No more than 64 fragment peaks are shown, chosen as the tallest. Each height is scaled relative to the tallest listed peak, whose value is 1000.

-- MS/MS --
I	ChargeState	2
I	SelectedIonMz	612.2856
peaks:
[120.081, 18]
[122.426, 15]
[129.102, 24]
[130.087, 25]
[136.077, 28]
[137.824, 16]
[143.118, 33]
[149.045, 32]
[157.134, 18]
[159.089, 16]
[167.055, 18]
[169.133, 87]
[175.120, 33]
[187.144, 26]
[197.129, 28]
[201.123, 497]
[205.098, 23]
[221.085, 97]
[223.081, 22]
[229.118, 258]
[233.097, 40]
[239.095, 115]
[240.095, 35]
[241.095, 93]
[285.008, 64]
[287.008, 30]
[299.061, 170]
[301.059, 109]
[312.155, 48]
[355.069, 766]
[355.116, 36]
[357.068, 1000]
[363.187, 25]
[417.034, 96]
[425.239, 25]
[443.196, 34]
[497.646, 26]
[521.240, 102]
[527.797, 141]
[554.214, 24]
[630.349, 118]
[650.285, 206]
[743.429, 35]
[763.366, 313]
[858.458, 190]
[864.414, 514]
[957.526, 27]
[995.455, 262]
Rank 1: DLMTIEDQMK, probability 99%
Precursor error: -0.6 ppm
Bond coverage: 5 of 9
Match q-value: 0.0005
Neutral mass: 1222.557 Da
Residues the ladder does not order: D1-L2, D7-K10
Peaks accounted for: 129.102 (y(1)-H2O), 130.087 (y(1)-NH3), 201.123 (a(2)), 229.118 (b(2)), 443.196 (b(4)-H2O), 521.240 (y(4)), 650.285 (y(5)), 763.366 (y(6)), 864.414 (y(7)), 995.455 (y(8))

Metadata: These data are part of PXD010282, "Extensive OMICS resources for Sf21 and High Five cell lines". The study covers Spodoptera frugiperda and Trichoplusia ni. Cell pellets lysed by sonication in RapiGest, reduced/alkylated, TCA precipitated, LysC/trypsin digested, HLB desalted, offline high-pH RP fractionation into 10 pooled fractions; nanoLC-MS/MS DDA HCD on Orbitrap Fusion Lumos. Conditions of this sample: strain: High Five; material: cells; extract: tryptic peptides, high pH reversed-phase prefractionated; method: MaxQuant Andromeda peak list, HCD FTMS. Digestion enzyme: trypsin. Processing: isotope clusters collapsed and converted to charge 1; other peaks left as measured.